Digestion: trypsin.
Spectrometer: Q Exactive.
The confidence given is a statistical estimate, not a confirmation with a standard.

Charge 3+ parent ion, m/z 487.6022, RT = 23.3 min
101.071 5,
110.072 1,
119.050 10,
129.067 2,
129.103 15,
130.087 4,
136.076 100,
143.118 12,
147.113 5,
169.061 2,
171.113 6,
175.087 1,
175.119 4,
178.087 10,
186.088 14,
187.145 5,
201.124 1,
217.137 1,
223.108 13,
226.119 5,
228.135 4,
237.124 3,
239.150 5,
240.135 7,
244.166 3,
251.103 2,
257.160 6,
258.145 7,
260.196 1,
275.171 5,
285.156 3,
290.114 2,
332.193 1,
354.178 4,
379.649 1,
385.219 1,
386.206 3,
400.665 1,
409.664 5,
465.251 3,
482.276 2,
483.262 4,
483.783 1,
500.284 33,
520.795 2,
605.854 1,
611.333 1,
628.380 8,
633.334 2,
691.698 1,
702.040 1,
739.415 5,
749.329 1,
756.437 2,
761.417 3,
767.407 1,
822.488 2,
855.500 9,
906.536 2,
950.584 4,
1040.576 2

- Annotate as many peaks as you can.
  * 147.113 = y1
* 275.171 = y2
* 500.284 = y4
* 628.380 = y5
* 756.437 = y6
* 855.500 = y7
* 1040.576 = y9
* 520.795 = y9^2
* 605.854 = y11^2
* 251.103 = b2
* 129.103 = y1-H2O
* 130.087 = y1-NH3
* 257.160 = y2-H2O
* 258.145 = y2-NH3
* 385.219 = y3-H2O
* 386.206 = y3-NH3
* 482.276 = y4-H2O
* 483.262 = y4-NH3
* 739.415 = y6-NH3
* 290.114 = b3-H2O
* 223.108 = a2
* 143.118 = GI-CO internal
* 171.113 = GI internal
* 186.088 = GQ internal
* 226.119 = PQ internal
* 228.135 = QV internal
* 285.156 = GQV internal
* 354.178 = PQQ internal
* 101.071 = imm. Q
* 136.076 = imm. Y

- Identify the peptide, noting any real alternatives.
  * YSGIGQVQKPQQK, secure, 99%

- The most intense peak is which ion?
  The peak at m/z 136.076 is the ion imm. Y, which here means the immonium ion of tyrosine.

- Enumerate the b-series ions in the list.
  b2.